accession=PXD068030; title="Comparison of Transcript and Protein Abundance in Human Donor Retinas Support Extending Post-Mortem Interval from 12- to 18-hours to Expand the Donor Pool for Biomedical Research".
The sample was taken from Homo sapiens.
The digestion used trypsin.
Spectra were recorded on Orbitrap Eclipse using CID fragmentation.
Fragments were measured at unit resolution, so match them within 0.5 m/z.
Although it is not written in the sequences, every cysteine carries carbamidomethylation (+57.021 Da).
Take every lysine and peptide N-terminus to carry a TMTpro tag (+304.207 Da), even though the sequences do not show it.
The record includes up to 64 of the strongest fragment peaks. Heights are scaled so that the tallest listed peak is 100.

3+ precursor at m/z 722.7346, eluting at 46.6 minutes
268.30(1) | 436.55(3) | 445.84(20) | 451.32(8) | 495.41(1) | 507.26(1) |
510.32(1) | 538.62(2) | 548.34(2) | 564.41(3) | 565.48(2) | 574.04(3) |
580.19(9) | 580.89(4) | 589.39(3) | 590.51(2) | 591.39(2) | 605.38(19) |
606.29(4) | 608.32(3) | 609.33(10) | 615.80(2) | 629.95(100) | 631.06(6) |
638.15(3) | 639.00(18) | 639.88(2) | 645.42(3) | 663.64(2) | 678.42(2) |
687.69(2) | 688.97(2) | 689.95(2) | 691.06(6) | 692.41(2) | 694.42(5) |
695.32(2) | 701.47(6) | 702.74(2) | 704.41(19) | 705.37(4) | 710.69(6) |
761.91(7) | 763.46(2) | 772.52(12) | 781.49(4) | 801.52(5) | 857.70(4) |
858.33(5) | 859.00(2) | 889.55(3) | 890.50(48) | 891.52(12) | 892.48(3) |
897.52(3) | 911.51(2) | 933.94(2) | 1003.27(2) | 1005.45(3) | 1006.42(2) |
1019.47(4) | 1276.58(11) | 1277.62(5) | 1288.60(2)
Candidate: ELSGGAEAGTVPTSPGK (confidence 90%)
Formula: C81[13C]14H158N20[15N]4O32
Error: -0.2 ppm
Explained intensity: 62%
Peak assignments:
629.95 b11-H2O++
890.50 y6
445.84 y6++
605.38 y3
639.00 b11++
772.52 b14-H2O++
891.52 y6 isotope
1276.58 b11
580.19 b10-H2O++
451.32 y1
1277.62 b11 isotope
1019.47 b8
781.49 b14++
589.39 b10++
692.41 y4